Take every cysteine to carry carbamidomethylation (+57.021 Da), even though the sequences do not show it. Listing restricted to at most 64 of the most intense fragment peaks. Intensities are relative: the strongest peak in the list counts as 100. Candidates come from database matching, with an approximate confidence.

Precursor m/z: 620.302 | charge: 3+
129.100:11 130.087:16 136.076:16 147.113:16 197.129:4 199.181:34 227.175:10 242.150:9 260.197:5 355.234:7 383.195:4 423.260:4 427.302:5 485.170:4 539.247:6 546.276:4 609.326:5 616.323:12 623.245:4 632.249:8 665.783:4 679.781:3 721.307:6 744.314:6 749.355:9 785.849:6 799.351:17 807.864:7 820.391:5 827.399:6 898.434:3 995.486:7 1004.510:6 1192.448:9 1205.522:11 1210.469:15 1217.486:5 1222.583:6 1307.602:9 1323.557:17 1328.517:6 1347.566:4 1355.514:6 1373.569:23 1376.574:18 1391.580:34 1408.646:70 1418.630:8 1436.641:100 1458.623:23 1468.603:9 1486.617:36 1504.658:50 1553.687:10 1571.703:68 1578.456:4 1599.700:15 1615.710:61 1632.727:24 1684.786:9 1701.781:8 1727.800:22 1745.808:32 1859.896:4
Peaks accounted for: 147.113 is y1 +K; 260.197 is y2 +L; 423.260 is y3 +Y; 609.326 is y5 +GE; 827.399 is y7 +SM; 898.434 is y8 +A; 995.486 is y9 +P; 1391.580 is y13; 1504.658 is y14 +L; 1632.727 is y15 +Q; 1745.808 is y16 +L; 227.175 is b2 +IL; 355.234 is b3 +Q; 1307.602 is b13; 1436.641 is b14 +E; 1599.700 is b15 +Y; 130.087 is y1-NH3; 1373.569 is y13-H2O; 1615.710 is y15-NH3; 807.864 is y15-H2O++; 1727.800 is y16-H2O; 1418.630 is b14-H2O; 199.181 is a2; 1408.646 is a14; 1571.703 is a15; 242.150 is internal LQ; 136.076 is Imm-Y
Putative peptide: ILQLGETAPASMGEYLK and a calcium ion in place of two protons (+37.947 Da), position not fixed by the fragments
ID confidence: fairly confident
From protein: Antigen TyF1 (FUT82_14230, A0A0B7GSH7)
Residues: 59-75

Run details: Recorded for this sample: organism: Treponema phagedenis; material: cell pellet. The peptides result from digestion with trypsin. Analysis was carried out on Q Exactive.